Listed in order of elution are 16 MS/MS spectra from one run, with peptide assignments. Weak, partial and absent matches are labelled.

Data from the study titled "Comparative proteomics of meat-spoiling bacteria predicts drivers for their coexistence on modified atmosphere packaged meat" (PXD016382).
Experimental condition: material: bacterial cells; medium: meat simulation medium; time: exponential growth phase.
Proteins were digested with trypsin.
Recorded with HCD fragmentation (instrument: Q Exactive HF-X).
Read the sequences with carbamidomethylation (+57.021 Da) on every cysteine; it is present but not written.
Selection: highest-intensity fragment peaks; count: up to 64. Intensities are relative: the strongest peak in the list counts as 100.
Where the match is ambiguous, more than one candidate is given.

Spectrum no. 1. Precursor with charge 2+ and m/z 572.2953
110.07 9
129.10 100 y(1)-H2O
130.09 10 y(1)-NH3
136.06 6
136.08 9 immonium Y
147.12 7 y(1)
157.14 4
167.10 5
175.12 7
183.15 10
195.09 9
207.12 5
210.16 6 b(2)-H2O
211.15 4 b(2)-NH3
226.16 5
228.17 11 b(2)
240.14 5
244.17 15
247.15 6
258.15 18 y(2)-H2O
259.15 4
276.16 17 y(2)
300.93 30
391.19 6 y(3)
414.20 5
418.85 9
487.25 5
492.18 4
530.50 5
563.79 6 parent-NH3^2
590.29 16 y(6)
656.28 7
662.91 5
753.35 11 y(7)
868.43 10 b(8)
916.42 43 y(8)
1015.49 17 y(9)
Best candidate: KVYYGAADEK, probability 0.99
Intensity explained: 65%
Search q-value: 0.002
Species: Brochothrix thermosphacta

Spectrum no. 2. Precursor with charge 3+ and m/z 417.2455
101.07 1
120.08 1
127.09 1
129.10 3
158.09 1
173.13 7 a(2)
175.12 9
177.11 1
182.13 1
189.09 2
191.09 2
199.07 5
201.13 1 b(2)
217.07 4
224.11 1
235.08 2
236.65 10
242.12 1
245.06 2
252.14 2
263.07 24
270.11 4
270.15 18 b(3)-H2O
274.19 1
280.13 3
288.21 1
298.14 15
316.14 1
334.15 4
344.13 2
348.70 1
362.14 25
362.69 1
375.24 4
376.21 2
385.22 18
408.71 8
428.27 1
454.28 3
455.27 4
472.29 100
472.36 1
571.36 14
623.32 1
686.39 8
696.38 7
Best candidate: TVSETSASVLKK, probability 0.60

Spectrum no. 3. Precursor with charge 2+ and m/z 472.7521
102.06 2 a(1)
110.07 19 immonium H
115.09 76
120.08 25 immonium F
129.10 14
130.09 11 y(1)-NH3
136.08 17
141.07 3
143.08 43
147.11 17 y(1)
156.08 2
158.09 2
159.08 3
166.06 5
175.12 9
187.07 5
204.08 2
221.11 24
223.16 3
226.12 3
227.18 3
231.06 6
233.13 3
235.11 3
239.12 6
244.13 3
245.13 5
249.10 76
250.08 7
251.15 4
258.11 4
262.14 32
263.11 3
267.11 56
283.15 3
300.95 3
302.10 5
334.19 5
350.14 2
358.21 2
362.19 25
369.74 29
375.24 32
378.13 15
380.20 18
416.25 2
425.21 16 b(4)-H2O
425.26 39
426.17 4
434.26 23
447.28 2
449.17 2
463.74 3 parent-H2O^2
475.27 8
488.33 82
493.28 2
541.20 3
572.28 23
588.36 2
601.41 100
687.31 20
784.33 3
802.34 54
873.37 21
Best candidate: EEALAHFK, probability 0.60

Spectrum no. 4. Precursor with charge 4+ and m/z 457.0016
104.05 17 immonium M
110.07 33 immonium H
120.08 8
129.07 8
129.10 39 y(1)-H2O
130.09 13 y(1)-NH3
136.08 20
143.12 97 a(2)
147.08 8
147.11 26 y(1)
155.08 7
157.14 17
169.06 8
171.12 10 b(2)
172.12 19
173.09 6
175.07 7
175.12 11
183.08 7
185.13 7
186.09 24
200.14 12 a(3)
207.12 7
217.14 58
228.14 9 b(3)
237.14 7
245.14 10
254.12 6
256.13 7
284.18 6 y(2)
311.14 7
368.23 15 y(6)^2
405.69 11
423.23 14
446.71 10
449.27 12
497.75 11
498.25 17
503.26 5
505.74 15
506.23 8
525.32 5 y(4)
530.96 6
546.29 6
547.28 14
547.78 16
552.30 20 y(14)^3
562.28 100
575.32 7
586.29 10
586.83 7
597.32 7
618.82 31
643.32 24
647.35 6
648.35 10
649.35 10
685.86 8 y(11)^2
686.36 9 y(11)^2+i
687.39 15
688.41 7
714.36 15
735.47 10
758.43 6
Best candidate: GIGQVHVM[+15.9949]DHPLIQHK, probability 0.90
Intensity explained: 32%
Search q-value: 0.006
Species: Brochothrix thermosphacta
Probable co-eluting peptide: EAAGYFEK (2+), giving y(3) 423.23, y(4) 586.29, y(5) 643.32, y(6) 714.36

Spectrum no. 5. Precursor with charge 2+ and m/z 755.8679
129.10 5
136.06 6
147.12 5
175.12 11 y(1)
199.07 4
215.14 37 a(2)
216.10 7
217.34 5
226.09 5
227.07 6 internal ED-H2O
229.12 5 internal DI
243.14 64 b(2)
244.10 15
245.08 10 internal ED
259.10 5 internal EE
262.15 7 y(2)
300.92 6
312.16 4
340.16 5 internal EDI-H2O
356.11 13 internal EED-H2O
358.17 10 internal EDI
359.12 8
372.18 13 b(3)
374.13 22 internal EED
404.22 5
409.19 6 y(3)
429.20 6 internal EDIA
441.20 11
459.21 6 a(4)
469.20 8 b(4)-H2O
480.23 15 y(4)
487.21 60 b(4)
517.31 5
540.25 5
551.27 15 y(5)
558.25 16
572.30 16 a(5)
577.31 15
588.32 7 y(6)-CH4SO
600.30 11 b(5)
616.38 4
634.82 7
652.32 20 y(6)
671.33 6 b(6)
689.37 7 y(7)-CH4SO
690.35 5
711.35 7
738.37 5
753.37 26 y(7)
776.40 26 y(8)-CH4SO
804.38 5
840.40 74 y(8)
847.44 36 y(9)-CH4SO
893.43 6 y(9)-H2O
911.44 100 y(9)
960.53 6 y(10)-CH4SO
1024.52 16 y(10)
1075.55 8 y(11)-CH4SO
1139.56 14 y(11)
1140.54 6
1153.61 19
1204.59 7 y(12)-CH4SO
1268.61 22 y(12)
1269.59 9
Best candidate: IEEDIASTTAAM[+15.9949]SR, probability 0.99
Intensity explained: 79%
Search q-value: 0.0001
Species: Brochothrix thermosphacta

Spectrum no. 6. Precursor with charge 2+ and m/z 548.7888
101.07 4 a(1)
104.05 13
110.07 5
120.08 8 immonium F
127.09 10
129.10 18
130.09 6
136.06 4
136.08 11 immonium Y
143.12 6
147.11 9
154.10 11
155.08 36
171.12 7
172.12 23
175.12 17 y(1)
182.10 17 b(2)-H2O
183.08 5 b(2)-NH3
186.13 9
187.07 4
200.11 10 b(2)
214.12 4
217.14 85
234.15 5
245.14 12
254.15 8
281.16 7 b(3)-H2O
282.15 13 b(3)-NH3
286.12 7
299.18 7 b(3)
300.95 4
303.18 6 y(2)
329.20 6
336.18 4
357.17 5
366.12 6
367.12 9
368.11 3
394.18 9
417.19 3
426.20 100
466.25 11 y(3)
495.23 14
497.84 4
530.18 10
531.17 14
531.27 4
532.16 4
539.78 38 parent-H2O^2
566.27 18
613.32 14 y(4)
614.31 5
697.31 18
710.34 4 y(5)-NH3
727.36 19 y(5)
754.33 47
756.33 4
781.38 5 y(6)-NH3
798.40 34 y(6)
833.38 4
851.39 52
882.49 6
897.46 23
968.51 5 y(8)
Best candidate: QAVANFYQR, probability 0.99
Intensity explained: 26%
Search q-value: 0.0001
Species: Brochothrix thermosphacta
Probable co-eluting peptide: MIPGMATCSK (2+), giving y(1) 147.11, y(2) 234.15, b(2) 245.14, y(3) 394.18, y(4) 495.23, y(5) 566.27, y(6) 697.31, y(7) 754.33, y(8) 851.39

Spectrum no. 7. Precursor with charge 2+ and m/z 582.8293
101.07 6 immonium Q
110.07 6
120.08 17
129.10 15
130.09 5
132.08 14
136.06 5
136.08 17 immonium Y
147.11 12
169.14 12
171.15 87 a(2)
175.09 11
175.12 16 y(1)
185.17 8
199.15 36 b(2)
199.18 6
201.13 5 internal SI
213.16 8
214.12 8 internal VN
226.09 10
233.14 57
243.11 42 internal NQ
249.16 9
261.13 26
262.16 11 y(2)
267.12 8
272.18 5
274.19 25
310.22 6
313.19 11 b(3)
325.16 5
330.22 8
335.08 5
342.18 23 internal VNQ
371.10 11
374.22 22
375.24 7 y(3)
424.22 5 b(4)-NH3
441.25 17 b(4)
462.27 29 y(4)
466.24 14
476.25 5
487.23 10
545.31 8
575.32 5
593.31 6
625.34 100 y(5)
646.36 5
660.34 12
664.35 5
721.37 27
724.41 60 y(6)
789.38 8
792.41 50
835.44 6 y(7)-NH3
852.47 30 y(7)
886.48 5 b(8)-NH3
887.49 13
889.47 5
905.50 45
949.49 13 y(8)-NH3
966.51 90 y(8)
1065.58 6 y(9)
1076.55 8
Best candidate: VVNQVYSISR, probability 0.99
Intensity explained: 54%
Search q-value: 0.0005
Species: Brochothrix thermosphacta
Probable co-eluting peptide: M[+15.9949]IIAGASAYPR (2+), giving b(2) 261.13, y(2) 272.18, b(3) 374.22, y(5) 593.31, y(6) 664.35, y(7) 721.37, y(8) 792.41, y(9) 905.50

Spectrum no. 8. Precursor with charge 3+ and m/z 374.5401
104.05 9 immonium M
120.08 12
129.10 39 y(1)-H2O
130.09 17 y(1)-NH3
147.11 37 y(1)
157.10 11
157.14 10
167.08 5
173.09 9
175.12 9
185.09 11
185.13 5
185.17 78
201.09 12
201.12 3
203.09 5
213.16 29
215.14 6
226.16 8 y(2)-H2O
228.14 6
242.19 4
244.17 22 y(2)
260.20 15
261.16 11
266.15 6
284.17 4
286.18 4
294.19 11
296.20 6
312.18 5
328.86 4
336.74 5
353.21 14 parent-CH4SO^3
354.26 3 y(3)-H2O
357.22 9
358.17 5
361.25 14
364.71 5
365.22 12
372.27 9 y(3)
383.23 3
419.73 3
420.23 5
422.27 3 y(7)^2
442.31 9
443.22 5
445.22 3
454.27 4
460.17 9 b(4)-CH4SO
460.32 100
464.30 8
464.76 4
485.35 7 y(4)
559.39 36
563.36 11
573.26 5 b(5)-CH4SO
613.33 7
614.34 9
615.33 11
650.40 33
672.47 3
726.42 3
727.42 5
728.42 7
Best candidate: M[+15.9949]MMNLLKPK, probability 0.35 or MM[+15.9949]MNLLKPK, probability 0.30 or MMM[+15.9949]NLLKPK, probability 0.25
Species: Brochothrix thermosphacta

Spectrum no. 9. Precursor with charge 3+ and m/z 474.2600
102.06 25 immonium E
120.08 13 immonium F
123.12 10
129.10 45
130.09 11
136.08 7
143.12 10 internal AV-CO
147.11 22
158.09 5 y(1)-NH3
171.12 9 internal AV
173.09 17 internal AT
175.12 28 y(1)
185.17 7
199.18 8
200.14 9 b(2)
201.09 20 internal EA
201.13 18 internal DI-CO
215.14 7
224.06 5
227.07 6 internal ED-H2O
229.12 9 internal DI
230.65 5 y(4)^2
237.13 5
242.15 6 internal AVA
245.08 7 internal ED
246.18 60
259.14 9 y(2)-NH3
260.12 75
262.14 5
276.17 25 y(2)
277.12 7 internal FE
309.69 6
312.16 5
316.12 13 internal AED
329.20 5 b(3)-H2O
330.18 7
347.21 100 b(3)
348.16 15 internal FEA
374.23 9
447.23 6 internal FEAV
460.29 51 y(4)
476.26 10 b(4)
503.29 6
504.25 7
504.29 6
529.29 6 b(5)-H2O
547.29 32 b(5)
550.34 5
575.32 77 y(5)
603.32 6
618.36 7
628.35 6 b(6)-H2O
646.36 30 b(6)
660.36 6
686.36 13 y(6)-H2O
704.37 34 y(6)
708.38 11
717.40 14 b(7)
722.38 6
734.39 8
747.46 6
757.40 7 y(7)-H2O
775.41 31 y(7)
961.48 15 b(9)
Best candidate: AKFEAVAEDIATR, probability 0.98
Intensity explained: 65%
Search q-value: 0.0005
Species: Brochothrix thermosphacta

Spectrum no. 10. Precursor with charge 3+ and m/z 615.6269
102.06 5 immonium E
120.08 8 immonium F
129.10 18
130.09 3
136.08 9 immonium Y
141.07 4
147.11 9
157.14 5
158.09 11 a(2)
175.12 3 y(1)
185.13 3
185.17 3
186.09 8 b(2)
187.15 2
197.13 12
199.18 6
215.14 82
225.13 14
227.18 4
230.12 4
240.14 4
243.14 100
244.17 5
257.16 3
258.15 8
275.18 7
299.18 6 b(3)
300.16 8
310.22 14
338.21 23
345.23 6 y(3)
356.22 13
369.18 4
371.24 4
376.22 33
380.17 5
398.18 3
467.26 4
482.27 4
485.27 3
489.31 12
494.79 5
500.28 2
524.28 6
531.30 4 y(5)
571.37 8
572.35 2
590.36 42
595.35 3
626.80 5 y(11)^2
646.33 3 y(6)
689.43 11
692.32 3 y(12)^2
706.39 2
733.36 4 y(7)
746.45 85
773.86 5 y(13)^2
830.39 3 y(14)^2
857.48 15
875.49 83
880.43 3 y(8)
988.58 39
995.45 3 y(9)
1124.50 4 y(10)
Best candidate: NAIYMKEDFSDADGLR, probability 0.90
Intensity explained: 11%
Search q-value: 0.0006
Species: Brochothrix thermosphacta
Probable co-eluting peptide: ELIEGVTITQK (2+), giving y(1) 147.11, b(2) 243.14, y(2) 275.18, b(3) 356.22, y(3) 376.22, b(4) 485.27, y(4) 489.31, y(5) 590.36, y(6) 689.43, y(7) 746.45, y(8) 875.49, y(9) 988.58

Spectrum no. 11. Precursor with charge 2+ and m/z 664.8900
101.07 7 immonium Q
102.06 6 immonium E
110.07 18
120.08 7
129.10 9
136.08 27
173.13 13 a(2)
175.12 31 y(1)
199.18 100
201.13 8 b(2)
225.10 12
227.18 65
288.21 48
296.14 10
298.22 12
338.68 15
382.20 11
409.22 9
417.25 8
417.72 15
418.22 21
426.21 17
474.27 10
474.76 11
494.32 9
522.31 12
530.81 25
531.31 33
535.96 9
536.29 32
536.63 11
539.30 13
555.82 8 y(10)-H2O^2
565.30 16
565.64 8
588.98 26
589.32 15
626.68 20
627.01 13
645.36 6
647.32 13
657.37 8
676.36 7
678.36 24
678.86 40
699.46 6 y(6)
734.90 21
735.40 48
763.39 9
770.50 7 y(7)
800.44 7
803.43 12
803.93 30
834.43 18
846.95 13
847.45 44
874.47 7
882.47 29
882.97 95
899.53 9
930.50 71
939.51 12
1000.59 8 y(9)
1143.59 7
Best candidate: TVQTEAGLILQR, probability 0.90
Intensity explained: 7%
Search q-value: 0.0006

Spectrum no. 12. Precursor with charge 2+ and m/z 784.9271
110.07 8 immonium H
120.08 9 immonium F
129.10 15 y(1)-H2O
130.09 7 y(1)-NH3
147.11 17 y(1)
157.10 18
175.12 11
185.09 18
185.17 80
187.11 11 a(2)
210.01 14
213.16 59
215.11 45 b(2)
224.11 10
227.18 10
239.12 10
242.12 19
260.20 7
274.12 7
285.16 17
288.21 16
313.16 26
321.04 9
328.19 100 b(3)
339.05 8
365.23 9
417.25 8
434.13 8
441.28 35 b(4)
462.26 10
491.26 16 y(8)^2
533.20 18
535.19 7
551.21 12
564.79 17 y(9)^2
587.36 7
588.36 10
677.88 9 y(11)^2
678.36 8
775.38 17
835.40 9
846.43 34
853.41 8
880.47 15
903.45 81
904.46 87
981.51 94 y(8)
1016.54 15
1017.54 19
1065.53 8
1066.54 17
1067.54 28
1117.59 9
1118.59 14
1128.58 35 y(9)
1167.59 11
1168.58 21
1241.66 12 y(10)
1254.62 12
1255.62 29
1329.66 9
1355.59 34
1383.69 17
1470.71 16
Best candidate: DVLLFPTMRPHDK, probability 0.90
Intensity explained: 31%
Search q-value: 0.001
Species: Brochothrix thermosphacta

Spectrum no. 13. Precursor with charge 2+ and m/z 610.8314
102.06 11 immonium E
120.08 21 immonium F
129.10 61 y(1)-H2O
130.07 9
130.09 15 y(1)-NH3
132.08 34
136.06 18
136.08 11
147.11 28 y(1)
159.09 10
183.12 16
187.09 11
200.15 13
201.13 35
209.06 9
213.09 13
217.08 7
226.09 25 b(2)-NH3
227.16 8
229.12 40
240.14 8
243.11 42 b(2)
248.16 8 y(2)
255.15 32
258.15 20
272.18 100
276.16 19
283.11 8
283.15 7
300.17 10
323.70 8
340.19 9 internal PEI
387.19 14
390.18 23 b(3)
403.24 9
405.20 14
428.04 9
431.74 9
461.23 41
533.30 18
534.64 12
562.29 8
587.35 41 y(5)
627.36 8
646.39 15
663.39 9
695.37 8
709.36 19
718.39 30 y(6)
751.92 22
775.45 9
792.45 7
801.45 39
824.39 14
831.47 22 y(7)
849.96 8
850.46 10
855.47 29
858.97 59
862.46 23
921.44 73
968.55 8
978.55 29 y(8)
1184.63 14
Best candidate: NQFIMPEITK, probability 0.99
Intensity explained: 28%
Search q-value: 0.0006
Species: Brochothrix thermosphacta
Probable co-eluting peptide: LDVLREELSELKEEK (3+), giving b(2) 229.12, y(2) 276.16, y(3) 405.20, y(4) 533.30, y(5) 646.39, b(7) 855.47, y(7) 862.46, b(8) 968.55, b(10) 1184.63

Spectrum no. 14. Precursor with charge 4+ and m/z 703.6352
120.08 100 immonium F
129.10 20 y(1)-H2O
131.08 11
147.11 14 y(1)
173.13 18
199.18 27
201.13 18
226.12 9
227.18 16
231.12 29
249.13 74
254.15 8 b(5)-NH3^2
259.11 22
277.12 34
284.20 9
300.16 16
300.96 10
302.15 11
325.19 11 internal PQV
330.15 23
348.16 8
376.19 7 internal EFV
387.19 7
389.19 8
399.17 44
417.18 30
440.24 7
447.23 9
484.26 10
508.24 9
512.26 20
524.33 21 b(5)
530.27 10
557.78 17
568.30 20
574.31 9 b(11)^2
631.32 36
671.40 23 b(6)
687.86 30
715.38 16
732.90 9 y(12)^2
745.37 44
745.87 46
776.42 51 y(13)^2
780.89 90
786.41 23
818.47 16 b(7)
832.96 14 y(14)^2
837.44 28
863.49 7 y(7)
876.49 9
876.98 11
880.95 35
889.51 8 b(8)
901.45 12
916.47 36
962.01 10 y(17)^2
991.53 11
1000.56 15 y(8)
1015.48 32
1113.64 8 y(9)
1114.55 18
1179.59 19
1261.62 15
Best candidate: KAPQVFFAGNSISSTYLHDLIEFVK, probability 0.90
Intensity explained: 25%
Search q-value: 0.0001
Species: Brochothrix thermosphacta

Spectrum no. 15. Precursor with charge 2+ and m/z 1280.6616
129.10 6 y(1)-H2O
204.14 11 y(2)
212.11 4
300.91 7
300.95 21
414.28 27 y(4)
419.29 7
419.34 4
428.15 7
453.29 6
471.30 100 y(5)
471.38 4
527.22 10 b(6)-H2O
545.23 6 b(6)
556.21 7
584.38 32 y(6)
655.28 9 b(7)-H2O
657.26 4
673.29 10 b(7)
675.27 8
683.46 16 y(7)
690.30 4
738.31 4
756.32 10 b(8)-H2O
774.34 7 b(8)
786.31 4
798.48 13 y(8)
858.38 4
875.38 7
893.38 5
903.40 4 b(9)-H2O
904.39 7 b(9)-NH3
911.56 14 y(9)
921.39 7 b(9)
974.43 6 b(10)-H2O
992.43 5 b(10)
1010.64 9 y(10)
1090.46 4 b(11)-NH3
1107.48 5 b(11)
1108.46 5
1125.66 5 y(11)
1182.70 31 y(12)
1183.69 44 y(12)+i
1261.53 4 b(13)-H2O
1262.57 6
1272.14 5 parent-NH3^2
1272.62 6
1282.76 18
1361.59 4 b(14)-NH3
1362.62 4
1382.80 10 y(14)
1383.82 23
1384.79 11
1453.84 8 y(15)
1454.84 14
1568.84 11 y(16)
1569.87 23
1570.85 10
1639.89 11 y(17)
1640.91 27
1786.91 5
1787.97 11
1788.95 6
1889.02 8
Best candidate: VDGDGTQTFADATVGDVLDVIGPLGK, probability 0.99
Intensity explained: 61%
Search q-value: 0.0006
Species: Brochothrix thermosphacta

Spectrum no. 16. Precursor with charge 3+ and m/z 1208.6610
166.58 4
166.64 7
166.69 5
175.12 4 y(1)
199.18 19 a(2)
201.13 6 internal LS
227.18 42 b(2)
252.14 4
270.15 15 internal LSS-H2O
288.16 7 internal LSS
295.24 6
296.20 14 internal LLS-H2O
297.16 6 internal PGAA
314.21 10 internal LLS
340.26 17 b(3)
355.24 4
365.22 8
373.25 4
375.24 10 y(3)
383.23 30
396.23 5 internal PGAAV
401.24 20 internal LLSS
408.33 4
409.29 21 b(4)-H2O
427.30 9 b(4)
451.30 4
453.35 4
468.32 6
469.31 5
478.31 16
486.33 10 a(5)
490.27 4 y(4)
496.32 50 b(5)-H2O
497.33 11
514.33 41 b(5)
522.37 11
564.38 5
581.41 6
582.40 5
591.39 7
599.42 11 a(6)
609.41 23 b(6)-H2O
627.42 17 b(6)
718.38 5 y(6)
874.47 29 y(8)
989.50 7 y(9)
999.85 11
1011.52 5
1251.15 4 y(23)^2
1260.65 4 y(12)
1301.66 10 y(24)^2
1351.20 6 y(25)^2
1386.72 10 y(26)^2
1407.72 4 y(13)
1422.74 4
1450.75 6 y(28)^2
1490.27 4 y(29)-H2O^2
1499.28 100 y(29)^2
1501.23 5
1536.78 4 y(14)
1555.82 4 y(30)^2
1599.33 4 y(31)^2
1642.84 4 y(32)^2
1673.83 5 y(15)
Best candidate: ILLSSLPGAAVTSIQADTVLHEFSAIDGVVEDVTR, probability 0.99
Intensity explained: 76%
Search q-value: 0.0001
Species: Brochothrix thermosphacta